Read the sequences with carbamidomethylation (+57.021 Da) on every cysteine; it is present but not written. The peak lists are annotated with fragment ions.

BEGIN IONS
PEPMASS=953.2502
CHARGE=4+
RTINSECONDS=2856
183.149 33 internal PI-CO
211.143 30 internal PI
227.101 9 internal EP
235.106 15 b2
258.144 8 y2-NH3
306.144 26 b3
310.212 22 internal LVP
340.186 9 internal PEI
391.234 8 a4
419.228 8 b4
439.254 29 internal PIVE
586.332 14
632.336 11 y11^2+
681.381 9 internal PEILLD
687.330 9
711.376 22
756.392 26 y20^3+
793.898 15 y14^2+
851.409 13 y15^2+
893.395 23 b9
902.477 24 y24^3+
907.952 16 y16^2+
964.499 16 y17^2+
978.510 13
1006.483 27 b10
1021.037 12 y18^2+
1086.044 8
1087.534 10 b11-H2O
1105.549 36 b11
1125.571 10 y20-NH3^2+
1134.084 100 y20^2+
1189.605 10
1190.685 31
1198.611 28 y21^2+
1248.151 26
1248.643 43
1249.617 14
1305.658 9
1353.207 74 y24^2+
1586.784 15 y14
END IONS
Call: YAAISQDSGLVPIVEPEILLDGEHGIDRTFEVAQK (90%)
Monoisotopic mass: 3808.9523 Da
Matched intensity: 77%
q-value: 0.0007
Order taken from the database: Y1-A2, S5-G9, P12-V14, P16-E17, G22-H24, G25-K35

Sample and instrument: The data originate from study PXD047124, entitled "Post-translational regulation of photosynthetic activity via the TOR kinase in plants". Taxonomy: Nicotiana benthamiana. Sample conditions: material: leaf; treatment: AZD-8055 (TOR inhibitor); dose: 10 µM. Proteolysis was carried out with trypsin. Spectra were recorded on Q Exactive using HCD fragmentation.